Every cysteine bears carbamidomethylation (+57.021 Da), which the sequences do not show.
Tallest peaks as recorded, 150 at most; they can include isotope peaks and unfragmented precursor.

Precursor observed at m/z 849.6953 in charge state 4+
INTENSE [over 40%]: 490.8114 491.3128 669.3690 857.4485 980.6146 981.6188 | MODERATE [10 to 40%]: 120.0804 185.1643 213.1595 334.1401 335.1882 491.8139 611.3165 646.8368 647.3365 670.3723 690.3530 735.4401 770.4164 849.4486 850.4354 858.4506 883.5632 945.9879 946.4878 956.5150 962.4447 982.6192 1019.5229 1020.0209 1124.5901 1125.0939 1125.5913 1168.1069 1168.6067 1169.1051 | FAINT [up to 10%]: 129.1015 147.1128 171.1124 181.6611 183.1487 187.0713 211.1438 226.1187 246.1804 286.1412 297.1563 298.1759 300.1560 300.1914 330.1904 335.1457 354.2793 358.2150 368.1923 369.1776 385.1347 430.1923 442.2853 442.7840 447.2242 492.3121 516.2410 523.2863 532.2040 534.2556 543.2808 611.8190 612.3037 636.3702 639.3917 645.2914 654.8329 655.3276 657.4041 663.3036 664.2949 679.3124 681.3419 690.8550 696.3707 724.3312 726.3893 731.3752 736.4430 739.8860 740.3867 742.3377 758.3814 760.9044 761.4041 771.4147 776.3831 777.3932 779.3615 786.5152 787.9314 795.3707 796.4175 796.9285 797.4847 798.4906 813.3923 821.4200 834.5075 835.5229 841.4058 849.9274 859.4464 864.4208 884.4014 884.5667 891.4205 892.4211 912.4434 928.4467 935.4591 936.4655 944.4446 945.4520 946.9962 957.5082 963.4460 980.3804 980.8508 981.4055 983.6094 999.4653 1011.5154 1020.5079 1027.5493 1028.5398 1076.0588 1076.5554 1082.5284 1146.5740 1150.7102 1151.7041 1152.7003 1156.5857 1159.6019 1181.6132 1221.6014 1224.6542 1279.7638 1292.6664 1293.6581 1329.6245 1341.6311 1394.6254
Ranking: {"ADFLSELDAPAQAGTESAVSGVEGLPPGSALLVVK": 0.90}
Mods: none
Elemental formula: C150H243N37O52
Calculated monoisotopic mass: 3394.7508 Da
Explained intensity: 37%
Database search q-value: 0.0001
Observed mass: 3394.752 Da
Order taken from the database: A1-D2, D8-A9, P10-A13, G14-V22, G24-L25, G28-V33
Peak assignments: 120.08 is imm. F; 129.10 is y1-H2O; 147.11 is y1; 187.07 is b2; 246.18 is y2; 286.14 is internal GVE; 297.16 is internal PAQ; 300.16 is internal LDA; 334.14 is b3; 335.15 is b3 isotope; 368.19 is internal APAQ; 442.29 is y9^2+; 442.78 is y9^2+ isotope; 447.22 is b4; 490.81 is y10^2+; 491.31 is y10^2+ isotope; 491.81 is y10^2+ 2nd isotope; 492.31 is y10^2+ 3rd isotope; 516.24 is b5-H2O; 523.29 is internal PPGSAL; 534.26 is b5; 645.29 is b6-H2O; 663.30 is b6; 776.38 is b7; 777.39 is b7 isotope; 786.52 is y8; 883.56 is y9; 884.57 is y9 isotope; 944.44 is b9-H2O; 945.45 is b9-H2O isotope; 962.44 is b9; 963.45 is b9 isotope; 980.61 is y10; 981.62 is y10 isotope; 982.62 is y10 2nd isotope; 1150.71 is y12; 1151.70 is y12 isotope; 1152.70 is y12 2nd isotope; 1279.76 is y13; 1329.62 is b13
Another precursor seems to contribute: VLSPLFPRPDTPAEAVSTPQTRPA (3+), giving 213.16 is b2; 300.19 is b3; 669.37 is y6; 770.42 is y7; 857.45 is y8; 956.52 is y9; 1027.55 is y10

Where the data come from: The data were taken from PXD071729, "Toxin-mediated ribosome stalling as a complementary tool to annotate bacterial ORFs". Sample from Mycobacterium tuberculosis H37Rv. The peptides come from proteins digested with trypsin. Mass spectrometer used: Orbitrap Eclipse.